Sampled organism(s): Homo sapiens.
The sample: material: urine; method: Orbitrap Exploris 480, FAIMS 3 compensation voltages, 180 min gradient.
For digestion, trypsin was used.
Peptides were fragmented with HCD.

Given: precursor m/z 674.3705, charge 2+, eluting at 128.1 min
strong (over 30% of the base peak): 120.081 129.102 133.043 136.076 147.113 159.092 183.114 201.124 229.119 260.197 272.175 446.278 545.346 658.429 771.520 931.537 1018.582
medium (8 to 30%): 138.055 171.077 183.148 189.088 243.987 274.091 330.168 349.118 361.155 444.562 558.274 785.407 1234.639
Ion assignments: 147.113 y1 +K; 260.197 y2 +L; 446.278 y3 +W; 545.346 y4 +V; 658.429 y5 +L; 771.520 y6 +I; 931.537 y7 +C(+57.02); 1018.582 y8 +S; 1234.639 y10 +DT; 229.119 b2 +LD; 330.168 b3 +T; 129.102 y1-H2O; 201.124 a2; 171.077 int. TS-H2O; 189.088 int. TS; 349.118 int. TSC(+57.02); 361.155 int. SC(+57.02)I; 133.043 imm C(cam); 159.092 imm W
Best hit: LDTSC(+57.02)ILVWLK
Match confidence: secure
Calculated mass: 1346.7268 Da; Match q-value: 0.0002; From protein: Argininosuccinate synthase (ASS1, P00966); Location: 15-25; Taxon: Homo sapiens; Measured neutral mass: 1346.726 Da; Cleavage: one end was not made by the enzyme; Residues whose order the peaks leave open: none